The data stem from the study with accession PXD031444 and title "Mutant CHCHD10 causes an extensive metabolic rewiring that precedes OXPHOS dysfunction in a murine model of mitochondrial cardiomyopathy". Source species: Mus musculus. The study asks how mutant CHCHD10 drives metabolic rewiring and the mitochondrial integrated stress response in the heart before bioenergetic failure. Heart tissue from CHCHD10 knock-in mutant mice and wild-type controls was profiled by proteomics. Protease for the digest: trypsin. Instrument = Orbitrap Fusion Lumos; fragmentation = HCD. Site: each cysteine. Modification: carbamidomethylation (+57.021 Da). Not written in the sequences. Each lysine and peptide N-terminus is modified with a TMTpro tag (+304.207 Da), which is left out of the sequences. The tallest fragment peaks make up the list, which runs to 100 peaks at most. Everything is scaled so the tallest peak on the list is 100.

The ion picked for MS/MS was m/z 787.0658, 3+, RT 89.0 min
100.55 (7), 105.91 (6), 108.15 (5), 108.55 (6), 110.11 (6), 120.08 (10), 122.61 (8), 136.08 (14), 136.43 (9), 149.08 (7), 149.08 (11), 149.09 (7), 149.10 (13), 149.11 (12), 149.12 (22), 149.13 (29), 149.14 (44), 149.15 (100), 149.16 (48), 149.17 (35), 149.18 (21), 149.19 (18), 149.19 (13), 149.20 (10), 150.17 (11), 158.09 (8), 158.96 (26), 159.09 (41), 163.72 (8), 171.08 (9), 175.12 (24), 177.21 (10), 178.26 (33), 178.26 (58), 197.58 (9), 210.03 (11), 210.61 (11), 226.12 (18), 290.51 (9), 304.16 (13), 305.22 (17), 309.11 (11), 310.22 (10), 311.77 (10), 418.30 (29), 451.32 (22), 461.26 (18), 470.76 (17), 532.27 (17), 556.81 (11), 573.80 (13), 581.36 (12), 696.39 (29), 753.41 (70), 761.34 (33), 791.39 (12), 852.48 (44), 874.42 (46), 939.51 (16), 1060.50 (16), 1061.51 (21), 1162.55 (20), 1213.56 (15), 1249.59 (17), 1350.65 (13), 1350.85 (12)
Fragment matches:
y1 175.12
y2 304.16
y4 532.27
y6 761.34
y7 874.42
y8 1060.50
b1 418.30
b2 581.36
b3 696.39
b4 753.41
b5 852.48
b6 939.51
y1-NH3 158.09
imm. Y 136.08
imm. W 159.09
tag ion 305.22
Potential peptides:
1. LYDGVSATSTWLNDVEER (confidence 0.99)
Elemental formula: C97[13C]7H160N24[15N]2O36
Calculated mass: 2358.1664 Da
Error: +3.9 ppm
Matched intensity: 33%
Bond coverage: 12 of 17
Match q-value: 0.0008
Source protein: Nesprin-1 (Syne1, Q6ZWR6)
Organism: Mus musculus
Order taken from the database: A7-T10, N13-D14, V15-E16